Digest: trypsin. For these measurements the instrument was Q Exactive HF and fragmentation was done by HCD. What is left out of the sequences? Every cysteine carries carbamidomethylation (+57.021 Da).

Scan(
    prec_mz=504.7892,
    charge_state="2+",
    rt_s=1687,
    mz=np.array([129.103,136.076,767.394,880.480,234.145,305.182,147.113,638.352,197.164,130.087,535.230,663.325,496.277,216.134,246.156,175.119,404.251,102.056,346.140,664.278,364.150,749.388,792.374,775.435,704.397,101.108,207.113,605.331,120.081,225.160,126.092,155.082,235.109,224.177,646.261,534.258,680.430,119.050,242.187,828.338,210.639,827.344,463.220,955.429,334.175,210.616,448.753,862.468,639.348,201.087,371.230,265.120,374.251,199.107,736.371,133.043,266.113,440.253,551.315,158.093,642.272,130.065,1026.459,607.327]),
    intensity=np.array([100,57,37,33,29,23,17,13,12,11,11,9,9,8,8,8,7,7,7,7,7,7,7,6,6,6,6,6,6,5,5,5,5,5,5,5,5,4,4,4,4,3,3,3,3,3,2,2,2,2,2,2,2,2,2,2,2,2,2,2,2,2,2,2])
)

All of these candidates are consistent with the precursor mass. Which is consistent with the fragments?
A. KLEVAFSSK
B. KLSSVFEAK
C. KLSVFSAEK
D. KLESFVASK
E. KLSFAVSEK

KLESFVASK, option D. Series b and y, matched ions: 9 for A, 5 for B, 5 for C, 14 for D and 5 for E.

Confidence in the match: firm
Fragment ions:
y1-18	129.103
y7	767.394
y8	880.480
y2	234.145
y3	305.182
y1	147.113
y6	638.352
y1-17	130.087
precursor-17(2+)	496.277
y2-18	216.134
y4	404.251
imm. E	102.056
int. ESF-18	346.140
int. ESF	364.150
y7-18	749.388
b7	775.435
b6	704.397
a1	101.108
int. SF-28	207.113
b5	605.331
imm. F	120.081
b2-17	225.160
int. SF	235.109
b2-18	224.177
b2	242.187
int. ESFV	463.220
int. SFV	334.175
b8	862.468
b3	371.230
b4-18	440.253
y5	551.315